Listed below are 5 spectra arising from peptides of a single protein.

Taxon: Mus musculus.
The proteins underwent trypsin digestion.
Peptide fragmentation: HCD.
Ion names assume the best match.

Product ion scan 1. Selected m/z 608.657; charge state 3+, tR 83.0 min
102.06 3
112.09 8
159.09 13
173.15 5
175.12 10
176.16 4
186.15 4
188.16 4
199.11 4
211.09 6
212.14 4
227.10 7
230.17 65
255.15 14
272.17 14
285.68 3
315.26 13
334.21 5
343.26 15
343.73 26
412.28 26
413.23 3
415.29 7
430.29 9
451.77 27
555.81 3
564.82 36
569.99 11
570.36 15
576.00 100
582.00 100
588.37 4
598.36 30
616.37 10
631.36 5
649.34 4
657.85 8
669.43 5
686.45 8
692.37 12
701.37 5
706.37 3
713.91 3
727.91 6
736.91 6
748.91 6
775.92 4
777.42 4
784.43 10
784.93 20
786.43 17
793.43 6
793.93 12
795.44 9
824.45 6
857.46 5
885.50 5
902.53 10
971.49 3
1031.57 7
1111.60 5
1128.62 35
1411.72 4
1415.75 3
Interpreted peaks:
102.06	immonium E
112.09	immonium R-NH3
159.09	immonium W
175.12	y1
199.11	PE-CO internal
227.10	PE internal
230.17	intact tag
255.15	y2-NH3
272.17	y2
315.26	a1
343.26	b1
343.73	y4 2+
412.28	b2-H3PO4
415.29	GK(tmt) internal
451.77	y6 2+
555.81	y8-H2O 2+
564.82	y8 2+
576.00	p-H3PO4 3+
598.36	b3-H3PO4
631.36	SEGK(tmt) internal
649.34	y9-NH3 2+
657.85	y9 2+
669.43	y4-NH3
686.45	y4
692.37	y10-H3PO4 2+
727.91	b9-H3PO4 2+
824.45	b5-H3PO4
857.46	PESEGK(tmt) internal
885.50	y6-NH3
902.53	y6
1031.57	y7
1111.60	y8-NH3
1128.62	y8
Possible sequences:
1. (tmt)-LS(ph)WPESEGK(tmt)PR	0.99

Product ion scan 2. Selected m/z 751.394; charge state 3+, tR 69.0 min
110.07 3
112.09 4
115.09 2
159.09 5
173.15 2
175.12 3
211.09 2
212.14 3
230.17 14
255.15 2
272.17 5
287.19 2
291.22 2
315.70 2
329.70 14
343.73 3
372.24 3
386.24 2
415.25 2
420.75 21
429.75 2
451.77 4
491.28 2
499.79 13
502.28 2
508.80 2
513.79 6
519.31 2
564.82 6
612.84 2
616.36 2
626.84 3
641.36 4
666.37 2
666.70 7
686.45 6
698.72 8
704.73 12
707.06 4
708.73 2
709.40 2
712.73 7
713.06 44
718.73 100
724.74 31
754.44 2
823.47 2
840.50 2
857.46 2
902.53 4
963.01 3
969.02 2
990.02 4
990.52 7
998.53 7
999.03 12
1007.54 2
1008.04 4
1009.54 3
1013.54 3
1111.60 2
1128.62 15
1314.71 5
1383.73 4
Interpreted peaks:
112.09	immonium R-NH3
159.09	immonium W
175.12	y1
230.17	intact tag
255.15	y2-NH3
272.17	y2
287.19	b1
329.70	b5 2+
343.73	y4 2+
386.24	b6 2+
415.25	b3
420.75	b7-H3PO4 2+
451.77	y6 2+
502.28	b4
513.79	b8-H3PO4 2+
564.82	y8 2+
626.84	b10-H3PO4 2+
641.36	b5-NH3
686.45	y4
718.73	p-H3PO4 3+
754.44	b6-NH3
840.50	b7-H3PO4
857.46	PESEGK(tmt) internal
902.53	y6
1111.60	y8-NH3
1128.62	y8
1314.71	y9
1383.73	y10-H3PO4
Possible sequences:
1. (tmt)-GAGSRLS(ph)WPESEGK(tmt)PR	0.99

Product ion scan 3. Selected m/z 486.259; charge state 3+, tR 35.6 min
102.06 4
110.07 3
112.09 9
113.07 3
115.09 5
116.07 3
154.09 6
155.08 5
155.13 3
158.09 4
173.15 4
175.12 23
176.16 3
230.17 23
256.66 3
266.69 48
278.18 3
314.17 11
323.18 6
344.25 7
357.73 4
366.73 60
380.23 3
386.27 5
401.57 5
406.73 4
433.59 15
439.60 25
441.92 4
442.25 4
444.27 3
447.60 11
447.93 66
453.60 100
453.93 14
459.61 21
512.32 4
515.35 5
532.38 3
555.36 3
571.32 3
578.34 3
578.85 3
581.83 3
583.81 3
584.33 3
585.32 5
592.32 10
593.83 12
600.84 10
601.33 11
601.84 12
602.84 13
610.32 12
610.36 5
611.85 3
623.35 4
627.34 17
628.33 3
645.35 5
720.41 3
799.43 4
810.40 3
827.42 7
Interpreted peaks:
102.06	immonium E
112.09	immonium R-NH3
158.09	y1-NH3
175.12	y1
230.17	intact tag
256.66	b3-H3PO4 2+
266.69	y2 2+
314.17	b4-H3PO4 2+
357.73	y4-H2O 2+
366.73	y4 2+
386.27	b1
453.60	p-H3PO4 3+
512.32	b3-H3PO4
515.35	y2-NH3
532.38	y2
627.34	b4-H3PO4
827.42	b6-H3PO4
Possible sequences:
1. (tmt)-RGS(ph)DAEK(tmt)R	0.90

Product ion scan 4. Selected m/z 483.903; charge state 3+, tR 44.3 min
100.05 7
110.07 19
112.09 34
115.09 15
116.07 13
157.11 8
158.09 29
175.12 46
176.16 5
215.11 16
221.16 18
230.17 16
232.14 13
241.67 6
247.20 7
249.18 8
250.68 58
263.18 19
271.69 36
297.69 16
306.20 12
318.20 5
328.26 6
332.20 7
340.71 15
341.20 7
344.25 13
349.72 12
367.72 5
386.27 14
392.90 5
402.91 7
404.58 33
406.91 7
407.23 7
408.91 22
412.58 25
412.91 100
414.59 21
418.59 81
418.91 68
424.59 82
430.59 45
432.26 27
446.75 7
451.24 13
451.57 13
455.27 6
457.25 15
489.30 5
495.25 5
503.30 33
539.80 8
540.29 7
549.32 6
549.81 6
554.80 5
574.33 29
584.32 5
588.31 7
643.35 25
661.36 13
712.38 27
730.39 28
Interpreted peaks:
112.09	immonium R-NH3
157.11	y1-H2O
158.09	y1-NH3
175.12	y1
215.11	y2-NH3
230.17	intact tag
232.14	y2
263.18	b2-NH3 2+
271.69	b2 2+
306.20	b3-H3PO4 2+
386.27	b1
432.26	y4
451.24	p-H3PO4 3+
503.30	y5
574.33	y6
643.35	y7-H3PO4
Possible sequences:
1. (tmt)-RRS(ph)S(ph)AASLGR	0.98

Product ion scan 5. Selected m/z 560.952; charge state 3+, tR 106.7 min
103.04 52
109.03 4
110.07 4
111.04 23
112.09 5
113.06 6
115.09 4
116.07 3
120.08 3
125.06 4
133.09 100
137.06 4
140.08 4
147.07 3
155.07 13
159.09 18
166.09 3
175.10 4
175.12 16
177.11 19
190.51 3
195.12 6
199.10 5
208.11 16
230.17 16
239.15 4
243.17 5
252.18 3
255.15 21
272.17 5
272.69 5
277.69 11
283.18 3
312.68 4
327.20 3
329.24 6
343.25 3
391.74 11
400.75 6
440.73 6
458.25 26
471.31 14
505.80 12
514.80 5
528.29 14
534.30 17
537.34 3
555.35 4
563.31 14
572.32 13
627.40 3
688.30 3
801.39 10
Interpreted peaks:
112.09	immonium R-NH3
159.09	immonium W
175.12	y1
230.17	intact tag
243.17	b2 2+
255.15	y2-NH3
272.17	y2
277.69	b3-H3PO4 2+
329.24	b1
391.74	b5-H3PO4 2+
440.73	b5 2+
458.25	y3
505.80	b7-H3PO4 2+
528.29	p-H3PO4 3+
563.31	b8-H3PO4 2+
688.30	y5
801.39	y6
Possible sequences:
1. (tmt)-VRS(ph)LDLDDWPR	0.99

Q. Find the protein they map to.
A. Arf-GAP with GTPase, ANK repeat and PH domain-containing protein 2 (Agap2, Q3UHD9).

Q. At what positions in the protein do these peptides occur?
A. GAGSRLSWPESEGKPR (205-220), LSWPESEGKPR (210-220), RGSDAEKR (648-655), VRSLDLDDWPR (977-987), RRSSAASLGR (1169-1178).

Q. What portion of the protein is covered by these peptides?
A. 4% coverage, from 45 of 1186 residues.